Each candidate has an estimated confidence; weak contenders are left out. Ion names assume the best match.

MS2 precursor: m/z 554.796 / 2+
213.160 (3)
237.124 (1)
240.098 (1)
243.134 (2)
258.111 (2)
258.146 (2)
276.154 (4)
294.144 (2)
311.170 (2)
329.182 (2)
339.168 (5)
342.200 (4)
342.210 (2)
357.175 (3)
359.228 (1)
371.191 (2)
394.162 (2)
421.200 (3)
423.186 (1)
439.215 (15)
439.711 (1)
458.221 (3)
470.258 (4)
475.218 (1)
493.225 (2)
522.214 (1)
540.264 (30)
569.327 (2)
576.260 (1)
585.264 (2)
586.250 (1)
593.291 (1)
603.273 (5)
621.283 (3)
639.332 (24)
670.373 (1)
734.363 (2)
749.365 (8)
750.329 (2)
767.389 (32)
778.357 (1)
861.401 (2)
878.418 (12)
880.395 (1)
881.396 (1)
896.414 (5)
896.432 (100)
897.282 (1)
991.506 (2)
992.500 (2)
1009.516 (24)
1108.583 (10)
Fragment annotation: y7 (896.432); y6 (767.389); y4 (540.264); y5 (639.332); y8 (1009.516); y3 (439.215); y7-18 (878.418); prec (1108.583); int. EQV-18 (339.168); b4 (470.258); b3 (342.200); y2 (276.154); b2 (213.160); int. EQV (357.175); int. EQVT (458.221); int. IE (243.134); int. IEQ (371.191); y8-18 (991.506); b5 (569.327); y2-18 (258.146); int. QVT-18 (311.170); int. TYE (394.162); int. VTYE (493.225); int. QVT (329.182); y7-18^2+ (439.711); b6 (670.373)
Ranking:
1. VIEQVTYEK [high, 99%]
Explained intensity: 84%
Backbone bonds with an ion: 7 of 8
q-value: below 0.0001
Source protein: Carboxyl transferase (Amuc_0201, B2UM96)
Protein's organism: Akkermansia muciniphila
Precursor neutral mass: 1107.577 Da
Order not shown by the fragments: E8-K9

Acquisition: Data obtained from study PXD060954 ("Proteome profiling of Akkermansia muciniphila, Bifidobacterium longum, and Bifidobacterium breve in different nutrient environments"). The sample analysed here came from Akkermansia muciniphila ATCC BAA-835. Conditions of this sample: strain: ATCC BAA-835; treatment: monoculture; medium: BHI base medium; material: cell pellet; time: 24 h. The digestion used trypsin. For these measurements the instrument was timsTOF Pro.